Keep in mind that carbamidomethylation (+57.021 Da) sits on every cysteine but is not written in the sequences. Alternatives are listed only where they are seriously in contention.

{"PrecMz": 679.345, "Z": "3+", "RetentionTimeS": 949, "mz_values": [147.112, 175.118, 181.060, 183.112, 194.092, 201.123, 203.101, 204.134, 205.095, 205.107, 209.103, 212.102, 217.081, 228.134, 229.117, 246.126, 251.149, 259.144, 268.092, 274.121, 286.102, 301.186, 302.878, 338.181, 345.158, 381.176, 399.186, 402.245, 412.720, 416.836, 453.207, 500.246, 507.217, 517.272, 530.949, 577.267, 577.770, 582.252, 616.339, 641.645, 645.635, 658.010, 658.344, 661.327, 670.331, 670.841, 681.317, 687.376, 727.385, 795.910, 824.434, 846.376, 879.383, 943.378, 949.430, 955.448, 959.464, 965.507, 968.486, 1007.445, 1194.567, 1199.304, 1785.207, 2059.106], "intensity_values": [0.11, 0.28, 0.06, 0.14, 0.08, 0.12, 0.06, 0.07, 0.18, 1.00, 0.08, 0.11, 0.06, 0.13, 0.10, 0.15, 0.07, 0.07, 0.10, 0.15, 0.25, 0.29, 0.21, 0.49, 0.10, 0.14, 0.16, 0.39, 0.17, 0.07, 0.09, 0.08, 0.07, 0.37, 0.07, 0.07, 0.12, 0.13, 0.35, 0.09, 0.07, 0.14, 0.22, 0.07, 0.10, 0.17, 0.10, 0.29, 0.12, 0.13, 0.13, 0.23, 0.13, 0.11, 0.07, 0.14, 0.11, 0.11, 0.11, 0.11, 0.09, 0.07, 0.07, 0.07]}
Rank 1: INM(ox)AHLCVIGSHAVN(deam)GVAR [near certain]
Mods: oxidation on M3 and deamidation on N15; Molecular formula: C85H142N28O26S2; Calculated mass: 2035.0091 Da; Explained intensity: 35%; Protein match: Glycogen phosphorylase, brain form (Pygb, Q8CI94); Protein's organism: Mus musculus; Order not fixed by the main ion series: M3-A4, C7-V8, G10-S11, G16-A18
Marked peaks: 175.118 y1, 228.134 b2, 402.245 y4, 412.720 y8^2+, 500.246 y5-NH3, 517.272 y5, 616.339 y6, 641.645 y18^3+, 658.010 precursor-CH4SO^3+, 658.344 precursor-CH4SO^3+ isotope, 670.841 y13^2+, 687.376 y7, 727.385 y14^2+, 795.910 y15^2+, 824.434 y8, 955.448 b8, 968.486 y10, 1194.567 b11-H2O

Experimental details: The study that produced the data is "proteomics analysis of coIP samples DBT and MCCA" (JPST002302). Sample: Mus musculus. The sample: genotype: wild type; treatment: anti-MCCA antibody pull-down. Peptides were produced with trypsin as the protease. Peptides were fragmented with HCD and the spectra were recorded on Q Exactive.